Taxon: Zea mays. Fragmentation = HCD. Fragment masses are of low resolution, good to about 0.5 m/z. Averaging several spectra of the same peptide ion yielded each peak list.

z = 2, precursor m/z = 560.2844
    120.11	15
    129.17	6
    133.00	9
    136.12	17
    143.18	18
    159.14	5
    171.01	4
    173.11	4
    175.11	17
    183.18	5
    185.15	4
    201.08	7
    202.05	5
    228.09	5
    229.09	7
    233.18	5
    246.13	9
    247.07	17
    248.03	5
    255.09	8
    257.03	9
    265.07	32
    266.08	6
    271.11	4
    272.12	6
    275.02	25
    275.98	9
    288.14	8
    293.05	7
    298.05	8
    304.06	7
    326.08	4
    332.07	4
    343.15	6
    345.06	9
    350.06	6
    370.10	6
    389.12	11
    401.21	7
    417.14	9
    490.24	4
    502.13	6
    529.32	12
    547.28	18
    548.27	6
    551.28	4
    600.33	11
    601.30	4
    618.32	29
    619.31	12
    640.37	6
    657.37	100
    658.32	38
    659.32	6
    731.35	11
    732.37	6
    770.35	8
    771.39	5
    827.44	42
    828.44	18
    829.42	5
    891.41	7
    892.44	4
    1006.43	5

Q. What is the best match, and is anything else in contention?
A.
1) LDC(cam)LAGFAPR, 0.99

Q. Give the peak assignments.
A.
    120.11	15 [F immonium]
    129.17	6 [unknown]
    133.00	9 [unknown]
    136.12	17 [unknown]
    143.18	18 [unknown]
    159.14	5 [unknown]
    171.01	4 [unknown]
    173.11	4 [unknown]
    175.11	17 [y1]
    183.18	5 [unknown]
    185.15	4 [unknown]
    201.08	7 [a2]
    202.05	5 [unknown]
    228.09	5 [unknown]
    229.09	7 [b2]
    233.18	5 [unknown]
    246.13	9 [unknown]
    247.07	17 [unknown]
    248.03	5 [unknown]
    255.09	8 [y2-NH3]
    257.03	9 [unknown]
    265.07	32 [unknown]
    266.08	6 [unknown]
    271.11	4 [unknown]
    272.12	6 [y2]
    275.02	25 [unknown]
    275.98	9 [unknown]
    288.14	8 [unknown]
    293.05	7 [unknown]
    298.05	8 [unknown]
    304.06	7 [unknown]
    326.08	4 [y3-NH3]
    332.07	4 [unknown]
    343.15	6 [y3]
    345.06	9 [unknown]
    350.06	6 [unknown]
    370.10	6 [unknown]
    389.12	11 [b3]
    401.21	7 [unknown]
    417.14	9 [unknown]
    490.24	4 [y4]
    502.13	6 [b4]
    529.32	12 [y5-H2O]
    547.28	18 [y5]
    548.27	6 [y5 isotope]
    551.28	4 [precursor-H2O++]
    600.33	11 [y6-H2O]
    601.30	4 [unknown]
    618.32	29 [y6]
    619.31	12 [y6 isotope]
    640.37	6 [unknown]
    657.37	100 [unknown]
    658.32	38 [unknown]
    659.32	6 [unknown]
    731.35	11 [y7]
    732.37	6 [y7 isotope]
    770.35	8 [unknown]
    771.39	5 [unknown]
    827.44	42 [unknown]
    828.44	18 [unknown]
    829.42	5 [unknown]
    891.41	7 [y8]
    892.44	4 [y8 isotope]
    1006.43	5 [y9]